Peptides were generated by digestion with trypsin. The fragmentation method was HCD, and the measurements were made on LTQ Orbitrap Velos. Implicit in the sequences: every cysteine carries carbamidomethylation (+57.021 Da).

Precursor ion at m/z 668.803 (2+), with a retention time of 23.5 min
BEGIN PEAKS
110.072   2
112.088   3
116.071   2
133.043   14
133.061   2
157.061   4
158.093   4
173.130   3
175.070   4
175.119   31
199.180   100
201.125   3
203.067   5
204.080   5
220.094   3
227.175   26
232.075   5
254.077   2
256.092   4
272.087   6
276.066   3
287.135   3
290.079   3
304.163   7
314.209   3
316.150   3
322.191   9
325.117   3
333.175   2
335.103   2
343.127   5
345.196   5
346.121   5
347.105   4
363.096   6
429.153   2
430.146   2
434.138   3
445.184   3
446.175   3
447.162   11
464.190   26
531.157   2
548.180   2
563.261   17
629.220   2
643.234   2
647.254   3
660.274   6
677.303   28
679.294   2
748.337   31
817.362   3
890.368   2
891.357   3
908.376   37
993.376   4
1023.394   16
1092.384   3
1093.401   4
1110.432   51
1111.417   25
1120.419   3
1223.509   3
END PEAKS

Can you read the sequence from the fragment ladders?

Precursor at m/z 668.803 and 2+, hence neutral mass 1335.591 Da.

Here is the y series, read from the C-terminus and starting from water plus a proton (19.018):
y1 175.119: +156.101 = R
y2 304.163: +129.044 = E
y3 464.190: +160.027 = C(+57.02)
y4 563.261: +99.071 = V
y5 677.303: +114.042 = N
y6 748.337: +71.034 = A
y7 908.376: +160.039 = C(+57.02)
y8 1023.394: +115.018 = D
y9 1110.432: +87.038 = S
y10 1223.509: +113.077 = L/I
The whole peptide (MH+) lies 113.09 above the last y ion, matching L/I

b series read N-terminus first; origin at a proton (1.007):
b2 227.175: +226.168 = possibly L/I + L/I
b3 314.209: +87.034 = S

The peptide LLSDCANVCER is the match, with a theoretical mass of 1335.591 Da. The ladders do not distinguish L from I.

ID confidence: 99%
Annotation:
175.119: y1
304.163: y2
464.190: y3
563.261: y4
677.303: y5
748.337: y6
908.376: y7
1023.394: y8
1110.432: y9
1223.509: y10
227.175: b2
314.209: b3
158.093: y1-NH3
287.135: y2-NH3
446.175: y3-H2O
447.162: y3-NH3
660.274: y5-NH3
890.368: y7-H2O
891.357: y7-NH3
1093.401: y9-NH3
199.180: a2
173.130: internal LS-CO
175.070: internal SD-CO
201.125: internal LS
203.067: internal SD
204.080: internal CA-CO
232.075: internal CA
276.066: internal DC
290.079: internal CE
316.150: internal LSD
346.121: internal CAN
363.096: internal SDC
445.184: internal CANV
112.088: imm R-NH3
133.043: imm C(cam)